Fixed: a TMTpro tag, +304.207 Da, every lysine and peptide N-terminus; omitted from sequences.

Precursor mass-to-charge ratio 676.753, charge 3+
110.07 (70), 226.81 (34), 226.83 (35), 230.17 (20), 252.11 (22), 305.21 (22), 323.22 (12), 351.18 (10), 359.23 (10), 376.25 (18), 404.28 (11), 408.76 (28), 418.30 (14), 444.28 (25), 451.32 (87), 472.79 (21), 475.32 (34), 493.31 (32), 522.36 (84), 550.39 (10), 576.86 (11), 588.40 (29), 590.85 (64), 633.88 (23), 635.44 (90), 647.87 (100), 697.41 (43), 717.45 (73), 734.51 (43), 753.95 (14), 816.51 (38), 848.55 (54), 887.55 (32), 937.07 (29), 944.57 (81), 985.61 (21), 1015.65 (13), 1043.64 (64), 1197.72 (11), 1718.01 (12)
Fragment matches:
ion	m/z
imm(H)	110.07
internal HN	252.11
cleaved tag	305.21
internal VHN	351.18
b1	376.25
y1	451.32
b2	475.32
y6^2+	493.31
y2	522.36
b3	588.40
b9^2+	590.85
y3	635.44
b10^2+	647.87
b11^2+	697.41
b4	717.45
y4	734.51
b12^2+	753.95
b5	816.51
y5	848.55
b6	887.55
b7	944.57
y6	985.61
a8	1015.65
b8	1043.64
Peptide candidates:
- AVLEVAGVHNVLAK 99%
Modified residues: only the fixed ones; Chemical formula: C80[13C]14H160N20[15N]4O24; Monoisotopic mass: 2027.2388 Da; Backbone bonds with an ion: 13 of 13; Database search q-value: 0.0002; Residues whose order the peaks leave open: none

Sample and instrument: Protease for the digest: trypsin. MS used: Orbitrap Fusion Lumos.